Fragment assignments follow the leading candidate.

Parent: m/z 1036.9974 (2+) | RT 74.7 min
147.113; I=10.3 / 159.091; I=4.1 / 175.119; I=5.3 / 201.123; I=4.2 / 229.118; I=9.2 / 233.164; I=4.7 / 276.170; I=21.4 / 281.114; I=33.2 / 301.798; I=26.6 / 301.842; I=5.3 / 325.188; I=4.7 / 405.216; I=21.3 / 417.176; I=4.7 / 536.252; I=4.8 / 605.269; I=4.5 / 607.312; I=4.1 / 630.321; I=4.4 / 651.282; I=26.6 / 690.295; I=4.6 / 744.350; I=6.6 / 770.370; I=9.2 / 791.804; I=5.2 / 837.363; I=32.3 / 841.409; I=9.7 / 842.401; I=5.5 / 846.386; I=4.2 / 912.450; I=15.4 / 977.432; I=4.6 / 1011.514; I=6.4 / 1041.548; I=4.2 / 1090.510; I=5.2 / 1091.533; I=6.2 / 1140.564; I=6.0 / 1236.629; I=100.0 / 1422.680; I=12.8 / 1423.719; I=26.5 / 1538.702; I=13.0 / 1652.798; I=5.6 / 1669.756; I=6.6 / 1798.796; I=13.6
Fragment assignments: 147.11 y1, 607.31 y5, 770.37 y6, 841.41 y7, 912.45 y8, 1011.51 y9, 1236.63 y12, 276.17 b2, 405.22 b3, 536.25 b4, 651.28 b5, 837.36 b6, 325.19 internal-PGAV, 159.09 W immonium
Putative peptide: FKEMDWPGAVAAYSEMIK, high
Modified residues: none
Chemical formula: C95H141N21O27S2
Theoretical neutral mass: 2071.9747 Da
Bonds covered: 11 of 17
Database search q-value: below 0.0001
Order not shown by the fragments: F1-K2, P7-A9, S14-I17

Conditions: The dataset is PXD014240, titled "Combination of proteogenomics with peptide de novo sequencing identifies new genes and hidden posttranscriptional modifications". The sample was taken from Sordaria macrospora. Sample details: strain: R19027 (wild type); genotype: wild type; genome: PRJNA391581; material: mycelium; time: 7 days; medium: BMM liquid medium; method: trypsin digestion, pH 8. The peptides come from proteins digested with trypsin.